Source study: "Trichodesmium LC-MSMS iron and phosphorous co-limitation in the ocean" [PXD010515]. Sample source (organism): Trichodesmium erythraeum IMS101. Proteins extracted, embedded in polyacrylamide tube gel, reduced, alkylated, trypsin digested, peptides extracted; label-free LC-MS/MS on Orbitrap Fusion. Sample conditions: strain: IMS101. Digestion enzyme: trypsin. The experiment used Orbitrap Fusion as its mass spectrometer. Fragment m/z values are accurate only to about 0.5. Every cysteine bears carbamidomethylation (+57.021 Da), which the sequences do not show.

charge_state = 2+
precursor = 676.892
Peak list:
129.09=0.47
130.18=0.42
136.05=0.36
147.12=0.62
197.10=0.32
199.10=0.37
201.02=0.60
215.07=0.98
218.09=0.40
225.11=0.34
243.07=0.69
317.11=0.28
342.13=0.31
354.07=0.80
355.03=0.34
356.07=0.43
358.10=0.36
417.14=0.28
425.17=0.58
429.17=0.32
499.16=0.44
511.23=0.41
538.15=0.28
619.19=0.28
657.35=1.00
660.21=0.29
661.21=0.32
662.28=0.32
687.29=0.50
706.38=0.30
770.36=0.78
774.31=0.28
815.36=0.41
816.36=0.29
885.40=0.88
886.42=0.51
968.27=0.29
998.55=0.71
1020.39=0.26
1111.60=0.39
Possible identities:
1. [Gln->pyro-Glu]-QLEALKGELAVAK (99%)
Elemental formula: C61H105N15O19; Calculated monoisotopic mass: 1351.7711 Da; Cleavages seen: 8 of 12; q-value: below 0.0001; Protein's organism: Trichodesmium erythraeum
Peak annotations: 129.09 (y1-H2O), 147.12 (y1), 197.10 (a2), 218.09 (y2), 225.11 (b2), 317.11 (y3), 354.07 (b3), 425.17 (b4), 538.15 (b5), 687.29 (y7), 815.36 (y8)